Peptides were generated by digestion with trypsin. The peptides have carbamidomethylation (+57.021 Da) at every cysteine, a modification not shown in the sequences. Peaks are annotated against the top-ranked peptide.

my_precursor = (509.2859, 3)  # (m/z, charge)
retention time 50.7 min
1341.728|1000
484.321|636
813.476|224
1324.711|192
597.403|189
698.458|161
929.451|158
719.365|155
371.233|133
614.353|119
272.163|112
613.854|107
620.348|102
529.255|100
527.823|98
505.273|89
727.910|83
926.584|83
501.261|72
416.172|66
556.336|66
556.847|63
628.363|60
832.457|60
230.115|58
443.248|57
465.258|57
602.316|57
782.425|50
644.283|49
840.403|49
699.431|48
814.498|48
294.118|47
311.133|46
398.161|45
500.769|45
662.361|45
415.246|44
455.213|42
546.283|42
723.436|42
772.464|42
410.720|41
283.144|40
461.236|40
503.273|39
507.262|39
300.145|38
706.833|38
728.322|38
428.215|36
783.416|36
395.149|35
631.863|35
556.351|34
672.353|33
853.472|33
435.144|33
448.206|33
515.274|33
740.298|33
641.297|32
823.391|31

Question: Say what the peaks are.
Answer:
  484.321 y4
  597.403 y5 +I
  813.476 y7 +DT
  556.336 y10(2+) +GKL
  613.854 y11(2+) +D
  1341.728 y12 +D
  727.910 y13(2+) +I
  929.451 b9
  1324.711 y12-NH3
  662.361 y12-H2O(2+)
  416.172 int DDGK
  443.248 int LDTI
  614.353 y11(2+) isotope

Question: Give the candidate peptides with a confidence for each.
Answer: AIDDGKLDTILVPR
Match confidence: 99%

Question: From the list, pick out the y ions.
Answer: y4, y5, y7, y10, y11, y12 and y13.

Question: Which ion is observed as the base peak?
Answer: The peak at m/z 1341.728 is y12: the last 12 residues (DDGKLDTILVPR), charge 1+.

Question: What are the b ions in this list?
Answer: b9.

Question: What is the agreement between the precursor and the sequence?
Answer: The theoretical value, m/z 509.2910, yields a relative error of -10.0 ppm.